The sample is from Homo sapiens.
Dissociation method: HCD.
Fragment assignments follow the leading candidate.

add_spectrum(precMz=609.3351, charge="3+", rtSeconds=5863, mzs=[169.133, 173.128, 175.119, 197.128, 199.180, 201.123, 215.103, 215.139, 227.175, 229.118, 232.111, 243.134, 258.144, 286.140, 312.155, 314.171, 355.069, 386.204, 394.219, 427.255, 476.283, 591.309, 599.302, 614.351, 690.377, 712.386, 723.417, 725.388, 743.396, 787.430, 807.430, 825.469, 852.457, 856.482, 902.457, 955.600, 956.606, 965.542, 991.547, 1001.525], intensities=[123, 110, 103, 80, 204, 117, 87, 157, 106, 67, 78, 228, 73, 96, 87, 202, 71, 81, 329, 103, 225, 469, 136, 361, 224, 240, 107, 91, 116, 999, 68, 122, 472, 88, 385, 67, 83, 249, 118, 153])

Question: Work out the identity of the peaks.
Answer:
m/z 169.13: PV-CO internal
m/z 175.12: y1
m/z 197.13: PV internal
m/z 199.18: IL-CO internal
m/z 201.12: LD-CO internal
m/z 215.10: VD internal
m/z 215.14: a2
m/z 227.18: IL internal
m/z 229.12: LD internal
m/z 243.13: b2
m/z 286.14: LDG internal
m/z 312.16: VDP internal
m/z 314.17: b3
m/z 394.22: y7++
m/z 427.26: b4
m/z 476.28: y4
m/z 591.31: y5
m/z 690.38: y6
m/z 712.39: b7
m/z 787.43: y7
m/z 825.47: b8
m/z 902.46: y8
m/z 1001.53: y9

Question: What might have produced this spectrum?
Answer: LEAILDGIVDPVDSTLR
Estimated probability: 99%